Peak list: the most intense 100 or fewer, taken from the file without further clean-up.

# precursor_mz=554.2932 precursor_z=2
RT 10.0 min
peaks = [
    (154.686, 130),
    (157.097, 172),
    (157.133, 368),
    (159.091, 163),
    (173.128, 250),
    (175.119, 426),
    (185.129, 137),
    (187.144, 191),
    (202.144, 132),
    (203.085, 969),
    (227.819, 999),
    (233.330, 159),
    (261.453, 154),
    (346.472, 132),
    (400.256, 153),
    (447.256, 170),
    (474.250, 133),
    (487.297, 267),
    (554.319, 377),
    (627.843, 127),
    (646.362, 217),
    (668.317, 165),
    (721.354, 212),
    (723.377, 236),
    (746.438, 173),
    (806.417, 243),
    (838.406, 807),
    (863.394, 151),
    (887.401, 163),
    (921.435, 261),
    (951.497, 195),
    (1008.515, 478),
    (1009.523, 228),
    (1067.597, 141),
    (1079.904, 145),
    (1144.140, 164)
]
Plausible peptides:
#1 VGIDSNALYR - 99%
Elemental formula: C48H78N14O16 | Calculated mass: 1106.5720 Da | Precursor mass error: -0.2 ppm | Intensity explained: 27% | Backbone bonds with an ion: 5 of 9 | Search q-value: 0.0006 | Neutral mass: 1106.572 Da
Peak identities: 157.097 b2, 175.119 y1, 723.377 y6, 838.406 y7, 951.497 y8, 1008.515 y9, 1009.523 y9 13C

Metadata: Proteins were cut into peptides with trypsin. Acquisition instrument: Orbitrap Exploris 240.